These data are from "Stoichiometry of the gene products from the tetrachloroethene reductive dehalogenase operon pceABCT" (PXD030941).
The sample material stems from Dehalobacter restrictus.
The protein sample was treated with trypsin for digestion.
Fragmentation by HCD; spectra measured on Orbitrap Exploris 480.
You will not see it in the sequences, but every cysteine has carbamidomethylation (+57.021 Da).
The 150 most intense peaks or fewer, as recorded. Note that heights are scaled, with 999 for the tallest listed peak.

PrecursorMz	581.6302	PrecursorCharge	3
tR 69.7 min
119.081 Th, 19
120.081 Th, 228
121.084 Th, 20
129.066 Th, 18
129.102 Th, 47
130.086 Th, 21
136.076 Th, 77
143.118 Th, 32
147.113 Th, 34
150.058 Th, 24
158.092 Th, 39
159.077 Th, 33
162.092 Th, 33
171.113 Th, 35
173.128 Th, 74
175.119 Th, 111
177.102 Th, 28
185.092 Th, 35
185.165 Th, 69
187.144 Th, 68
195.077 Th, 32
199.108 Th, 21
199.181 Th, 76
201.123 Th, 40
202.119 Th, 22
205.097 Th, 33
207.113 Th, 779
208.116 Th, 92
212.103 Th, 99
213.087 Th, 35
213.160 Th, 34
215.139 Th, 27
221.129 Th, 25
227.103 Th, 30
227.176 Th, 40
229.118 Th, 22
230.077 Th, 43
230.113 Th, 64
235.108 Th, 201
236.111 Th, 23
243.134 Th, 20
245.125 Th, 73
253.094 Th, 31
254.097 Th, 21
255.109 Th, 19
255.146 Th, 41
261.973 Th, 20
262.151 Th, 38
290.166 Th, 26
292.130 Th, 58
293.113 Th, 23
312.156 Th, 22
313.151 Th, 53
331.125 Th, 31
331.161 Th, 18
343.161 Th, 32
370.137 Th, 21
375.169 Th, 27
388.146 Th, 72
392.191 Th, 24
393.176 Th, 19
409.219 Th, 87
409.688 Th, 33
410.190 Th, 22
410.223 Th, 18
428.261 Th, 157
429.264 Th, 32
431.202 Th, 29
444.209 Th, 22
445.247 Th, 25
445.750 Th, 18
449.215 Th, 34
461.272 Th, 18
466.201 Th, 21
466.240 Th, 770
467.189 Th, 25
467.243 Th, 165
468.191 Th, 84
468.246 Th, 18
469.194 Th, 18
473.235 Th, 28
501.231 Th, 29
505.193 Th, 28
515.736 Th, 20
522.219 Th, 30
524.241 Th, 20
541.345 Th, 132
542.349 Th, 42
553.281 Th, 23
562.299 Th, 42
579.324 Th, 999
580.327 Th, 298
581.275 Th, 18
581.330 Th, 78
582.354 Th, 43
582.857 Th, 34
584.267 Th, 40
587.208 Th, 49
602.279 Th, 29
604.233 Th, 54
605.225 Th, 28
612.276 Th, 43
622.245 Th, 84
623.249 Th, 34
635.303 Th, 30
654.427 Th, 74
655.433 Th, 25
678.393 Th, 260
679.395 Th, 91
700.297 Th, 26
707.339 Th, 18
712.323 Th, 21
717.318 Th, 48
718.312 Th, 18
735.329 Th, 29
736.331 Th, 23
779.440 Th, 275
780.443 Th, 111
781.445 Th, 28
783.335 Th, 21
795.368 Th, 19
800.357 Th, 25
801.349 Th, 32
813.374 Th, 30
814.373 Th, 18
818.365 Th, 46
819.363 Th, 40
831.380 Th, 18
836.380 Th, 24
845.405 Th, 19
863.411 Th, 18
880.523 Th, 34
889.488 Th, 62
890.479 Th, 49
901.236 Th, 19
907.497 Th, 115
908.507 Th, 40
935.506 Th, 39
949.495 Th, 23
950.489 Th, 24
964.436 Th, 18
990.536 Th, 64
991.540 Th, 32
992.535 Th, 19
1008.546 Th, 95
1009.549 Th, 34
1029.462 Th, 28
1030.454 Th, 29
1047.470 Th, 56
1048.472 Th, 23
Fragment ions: 120.08 is Imm-F; 121.08 is Imm-F M+1; 143.12 is int(LG-CO); 158.09 is y1-NH3; 159.08 is int(GT); 171.11 is int(LG); 173.13 is int(TV-CO); 175.12 is y1; 177.10 is int(FG-CO); 185.17 is int(VL-CO); 187.14 is int(LT-CO); 201.12 is int(TV); 202.12 is int(TQ-CO); 205.10 is int(FG); 207.11 is a2; 208.12 is a2 M+1; 212.10 is int(TQ-H2O); 213.16 is int(VL); 215.14 is int(LT); 229.12 is int(DL); 230.08 is int(ND); 230.11 is int(TQ); 235.11 is b2; 236.11 is b2 M+1; 245.13 is y2-NH3; 262.15 is y2; 290.17 is y5++; 292.13 is b3; 313.15 is int(TQT-H2O); 331.13 is int(TND); 331.16 is int(TQT); 343.16 is int(NDL); 375.17 is b4-H2O; 388.15 is int(GTND); 392.19 is y3-NH3; 393.18 is b4; 409.22 is y3; 410.22 is y3 M+1; 444.21 is int(TNDL); 445.25 is y8-H2O++; 445.75 is y8-H2O++ M+1; 449.22 is y4-NH3; 466.24 is y4; 467.24 is y4 M+1; 468.25 is y4 M+2; 562.30 is y5-NH3; 579.32 is y5; 580.33 is y5 M+1; 581.33 is y5 M+2; 604.23 is b6-H2O; 605.23 is b6-NH3; 622.25 is b6; 623.25 is b6 M+1; 678.39 is y6; 679.40 is y6 M+1; 707.34 is a7; 717.32 is b7-H2O; 735.33 is b7; 736.33 is b7 M+1; 779.44 is y7; 780.44 is y7 M+1; 781.45 is y7 M+2; 818.37 is b8-H2O; 819.36 is b8-H2O M+1; 836.38 is b8; 889.49 is y8-H2O; 890.48 is y8-NH3; 907.50 is y8; 908.51 is y8 M+1; 964.44 is b9; 990.54 is y9-H2O; 991.54 is y9-H2O M+1; 992.54 is y9-H2O M+2; 1008.55 is y9; 1009.55 is y9 M+1; 1047.47 is b10-H2O; 1048.47 is b10-H2O M+1
Proposed sequence: SFGTNDLTQTVLGFSR, probability 99%
Intensity explained: 74% | Cleavages seen: 13 of 15 | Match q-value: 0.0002 | Protein match: Pyruvate, phosphate dikinase (GQ588_03370, A0A857DGC1) | Position in protein: 775-790 | Taxon: Dehalobacter restrictus | Neutral mass: 1741.869 Da | Cleavage: one end was not made by the enzyme | Order taken from the database: S1-F2, N5-D6